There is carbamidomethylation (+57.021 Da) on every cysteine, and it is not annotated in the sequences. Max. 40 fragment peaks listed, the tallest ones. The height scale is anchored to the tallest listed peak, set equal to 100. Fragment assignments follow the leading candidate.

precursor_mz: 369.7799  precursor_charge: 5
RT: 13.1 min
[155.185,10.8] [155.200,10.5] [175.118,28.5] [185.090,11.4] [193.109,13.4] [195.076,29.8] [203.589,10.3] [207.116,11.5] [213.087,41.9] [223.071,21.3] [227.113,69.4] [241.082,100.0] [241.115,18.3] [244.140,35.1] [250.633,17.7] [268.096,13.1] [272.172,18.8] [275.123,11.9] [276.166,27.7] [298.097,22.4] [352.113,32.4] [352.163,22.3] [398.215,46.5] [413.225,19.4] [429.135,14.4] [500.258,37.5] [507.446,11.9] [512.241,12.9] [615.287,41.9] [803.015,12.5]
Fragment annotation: y1 +R 175.118 | y2 +T 276.166 | y3 +H 413.225 | y3^2+ 207.116 | y4 +S 500.258 | y4^2+ 250.633 | y5 +D 615.287 | b2 +SR 244.140 | b4 +PG 398.215 | b2-NH3 227.113 | CH internal 298.097 | CHM internal 429.135
Interpretation: SRPGLCHMYKDSHTR
Probability correct: 99%
Not ruled out: n/a
PTMs: only the fixed ones
Molecular formula: C76H121N27O23S2
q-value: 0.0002
Source protein: Isoform 4 of Myelin basic protein (Mbp, P04370-4)
Location: 74-88
Precursor neutral mass: 1843.863 Da
Stretches of unproven order: S1-R2, P3-G4, L5-K10

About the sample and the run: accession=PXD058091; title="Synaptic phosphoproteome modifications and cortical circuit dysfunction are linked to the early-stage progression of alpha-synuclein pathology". The sample is from Mus musculus. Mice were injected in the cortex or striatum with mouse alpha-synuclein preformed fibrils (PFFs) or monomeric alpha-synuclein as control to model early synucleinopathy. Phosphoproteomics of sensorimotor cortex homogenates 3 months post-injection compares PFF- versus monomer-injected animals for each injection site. Cleavage enzyme: trypsin. Acquired on Orbitrap Fusion Lumos with HCD.